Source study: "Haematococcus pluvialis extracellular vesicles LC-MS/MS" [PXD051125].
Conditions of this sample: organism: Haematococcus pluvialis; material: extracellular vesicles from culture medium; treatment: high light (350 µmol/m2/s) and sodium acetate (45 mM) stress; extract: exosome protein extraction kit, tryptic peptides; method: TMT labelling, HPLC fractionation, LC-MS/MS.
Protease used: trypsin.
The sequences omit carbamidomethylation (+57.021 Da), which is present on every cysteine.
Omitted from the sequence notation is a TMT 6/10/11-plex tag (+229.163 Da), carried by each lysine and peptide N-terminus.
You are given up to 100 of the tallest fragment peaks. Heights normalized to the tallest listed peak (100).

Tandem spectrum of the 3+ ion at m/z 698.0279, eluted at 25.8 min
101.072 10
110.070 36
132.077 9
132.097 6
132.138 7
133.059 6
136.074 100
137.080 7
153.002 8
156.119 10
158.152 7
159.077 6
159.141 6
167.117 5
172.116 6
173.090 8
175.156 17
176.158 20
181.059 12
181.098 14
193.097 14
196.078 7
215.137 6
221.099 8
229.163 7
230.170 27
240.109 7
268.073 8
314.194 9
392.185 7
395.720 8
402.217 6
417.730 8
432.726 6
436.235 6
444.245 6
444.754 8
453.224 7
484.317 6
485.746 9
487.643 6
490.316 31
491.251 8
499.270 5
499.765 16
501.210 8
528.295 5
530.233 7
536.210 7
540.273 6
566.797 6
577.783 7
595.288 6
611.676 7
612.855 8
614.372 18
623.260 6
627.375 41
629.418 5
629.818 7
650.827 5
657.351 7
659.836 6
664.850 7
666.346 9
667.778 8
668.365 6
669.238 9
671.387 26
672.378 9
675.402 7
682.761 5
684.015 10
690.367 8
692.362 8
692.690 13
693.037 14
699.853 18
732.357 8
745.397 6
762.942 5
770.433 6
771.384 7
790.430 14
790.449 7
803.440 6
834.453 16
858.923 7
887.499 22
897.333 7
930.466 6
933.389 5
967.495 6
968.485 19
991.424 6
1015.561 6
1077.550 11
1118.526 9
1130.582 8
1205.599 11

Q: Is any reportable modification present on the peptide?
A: No modifications to list.

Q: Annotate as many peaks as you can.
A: y2 at 490.316 | y3 at 627.375 | y3(2+) at 314.194 | y4 at 790.449 | y4(2+) at 395.720 | y5 at 887.499 | y5(2+) at 444.245 | y6 at 1015.561 | y7 at 1130.582 | y8(2+) at 629.818 | b4 at 614.372 | b5 at 671.387 | b6 at 834.453 | b8 at 1077.550 | b9 at 1205.599 | b13(2+) at 858.923 | y6-NH3(2+) at 499.765 | precursor-NH3(3+) at 692.362 | imm(Q) at 101.072 | imm(H) at 110.070 | imm(Y) at 136.074 | tag ion at 230.170 | precursor-NH3(3+) isotope at 692.690

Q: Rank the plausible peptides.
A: ALEAGYQDQPYHNK - 99%

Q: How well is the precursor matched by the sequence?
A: Using the theoretical m/z of 698.0336, one obtains an error of -8.2 ppm.

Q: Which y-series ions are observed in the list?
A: y2, y3, y4, y5, y6, y7 and y8.